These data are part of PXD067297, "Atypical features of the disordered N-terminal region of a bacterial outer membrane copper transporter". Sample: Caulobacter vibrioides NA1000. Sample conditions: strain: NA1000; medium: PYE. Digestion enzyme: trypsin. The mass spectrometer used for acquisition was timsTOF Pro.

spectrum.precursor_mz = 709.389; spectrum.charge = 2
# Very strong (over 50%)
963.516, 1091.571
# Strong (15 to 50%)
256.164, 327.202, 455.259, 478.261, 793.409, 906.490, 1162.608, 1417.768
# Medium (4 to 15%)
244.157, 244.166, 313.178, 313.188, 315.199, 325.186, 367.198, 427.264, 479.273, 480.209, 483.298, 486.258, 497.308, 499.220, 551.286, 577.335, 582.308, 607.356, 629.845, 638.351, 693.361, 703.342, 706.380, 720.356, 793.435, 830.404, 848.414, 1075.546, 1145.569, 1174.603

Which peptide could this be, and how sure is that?
AALAQGLSEVYAPK (prob. 99%)

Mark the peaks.
y2	244.166
b3	256.164
LAQ internal	313.188
y3	315.199
b4	327.202
a5	427.264
b5	455.259
y4	478.261
y5	577.335
b7-18	607.356
y12-17^2	629.845
y12^2	638.351
y6	706.380
y7	793.409
y8	906.490
y9	963.516
y10	1091.571
y11-17	1145.569
y11	1162.608
b12	1174.603
prec	1417.768

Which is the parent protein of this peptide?
CpxP-related protein (CCNA_02835, A0A0H3CD80), residues 189 to 202.

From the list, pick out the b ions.
b3, b4, b5 and b12.

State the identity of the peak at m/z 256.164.
The identity of the m/z 256.164 peak is b3: the first 3 residues (AAL), charge 1+.

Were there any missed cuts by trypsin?
Missed cleavages: none.